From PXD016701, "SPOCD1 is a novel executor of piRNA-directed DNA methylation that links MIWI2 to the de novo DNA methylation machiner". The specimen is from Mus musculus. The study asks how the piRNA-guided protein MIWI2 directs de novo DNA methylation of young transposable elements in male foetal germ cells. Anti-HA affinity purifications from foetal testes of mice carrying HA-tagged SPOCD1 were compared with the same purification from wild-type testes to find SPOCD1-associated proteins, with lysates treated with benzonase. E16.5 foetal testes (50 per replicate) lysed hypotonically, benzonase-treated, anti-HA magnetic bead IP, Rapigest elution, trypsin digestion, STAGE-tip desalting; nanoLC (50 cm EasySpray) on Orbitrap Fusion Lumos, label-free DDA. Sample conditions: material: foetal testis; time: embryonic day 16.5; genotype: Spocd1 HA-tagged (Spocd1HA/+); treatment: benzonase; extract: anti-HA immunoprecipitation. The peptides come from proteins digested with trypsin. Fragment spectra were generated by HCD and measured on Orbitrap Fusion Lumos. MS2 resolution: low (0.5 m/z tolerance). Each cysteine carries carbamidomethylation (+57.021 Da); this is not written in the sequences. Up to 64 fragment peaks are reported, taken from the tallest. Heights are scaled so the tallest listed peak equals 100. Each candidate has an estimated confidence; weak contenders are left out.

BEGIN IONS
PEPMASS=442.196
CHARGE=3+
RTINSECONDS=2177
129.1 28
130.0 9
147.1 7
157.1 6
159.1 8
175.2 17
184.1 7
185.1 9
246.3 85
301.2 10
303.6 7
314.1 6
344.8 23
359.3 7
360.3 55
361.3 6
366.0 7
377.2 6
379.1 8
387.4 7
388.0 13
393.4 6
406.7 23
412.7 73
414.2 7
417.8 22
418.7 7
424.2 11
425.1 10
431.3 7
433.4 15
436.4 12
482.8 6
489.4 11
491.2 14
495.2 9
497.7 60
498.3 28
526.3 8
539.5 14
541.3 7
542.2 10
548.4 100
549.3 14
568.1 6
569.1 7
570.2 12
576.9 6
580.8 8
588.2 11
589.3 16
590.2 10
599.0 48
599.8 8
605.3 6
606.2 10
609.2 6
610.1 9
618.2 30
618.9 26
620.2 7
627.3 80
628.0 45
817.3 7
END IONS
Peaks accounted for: 175.2 y1 +R, 548.4 y8^2+, 599.0 y9^2+ +T, 627.3 y10^2+ +G, 129.1 b2 +AG, 246.3 b5^2+ +TTC, 589.3 y4-17, 539.5 y8-18^2+, 360.3 y5^2+ or b7^2+, 417.8 y6^2+ or b8^2+, 491.2 y3 or b5, 497.7 y7^2+ or b9^2+, 588.2 b6-18 or y4-18, 606.2 y4 or b6, 436.4 prec-18^3+
Match: AGTTCDLDCRR
Estimated confidence: 99%
Alternative assignments: none in contention
PTMs: only the fixed ones | Molecular formula: C49H85N19O20S2 | Calculated mass: 1323.5660 Da | Matched intensity: 49% | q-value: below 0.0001 | Source protein: Multiple epidermal growth factor-like domains protein 6 (Megf6, Q80V70) | Position in protein: 1501-1511 | Organism: Mus musculus | Measured neutral mass: 1323.566 Da